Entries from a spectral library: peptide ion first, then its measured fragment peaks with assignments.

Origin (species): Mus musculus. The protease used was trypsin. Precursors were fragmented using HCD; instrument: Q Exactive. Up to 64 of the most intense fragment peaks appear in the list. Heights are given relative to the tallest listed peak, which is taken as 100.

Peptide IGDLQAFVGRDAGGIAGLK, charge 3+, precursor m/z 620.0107
{129.102, 13.4} "y1-H2O" / {130.065, 6.9} / {130.086, 11.8} "y1-NH3" / {130.478, 8.7} / {136.076, 54.7} / {147.112, 20.7} "y1" / {165.591, 8.7} / {171.113, 8.5} "b2" / {173.092, 12.2} / {175.119, 17.4}
{191.742, 8.8} / {201.086, 10.2} / {201.123, 14.8} / {203.085, 8.7} / {215.139, 12.5} / {219.148, 12.0} / {243.135, 12.5} / {249.122, 13.0} / {249.160, 11.1} / {286.139, 61.9} "b3"
{317.219, 21.7} "y3" / {371.229, 14.5} "y4-NH3" / {438.325, 10.7} / {594.965, 12.8} / {630.854, 14.2} "y13^2" / {631.359, 18.4} "y13^2+i" / {666.378, 49.4} "y14^2" / {673.396, 35.6} / {690.351, 19.2} / {721.897, 17.7} "y15-NH3^2"
{730.401, 34.2} "y15^2" / {730.901, 47.4} "y15^2+i" / {786.957, 21.8} "y16^2" / {787.450, 24.5} / {790.419, 20.8} / {791.416, 22.0} "b17-NH3^2" / {801.455, 24.8} "y9" / {817.382, 13.6} / {829.490, 19.4} / {844.465, 26.6} "b8"
{872.973, 80.8} "y18^2" / {873.470, 100.0} "y18^2+i" / {965.529, 19.5} / {987.470, 18.4} / {999.590, 18.2}
Confidence: 0.99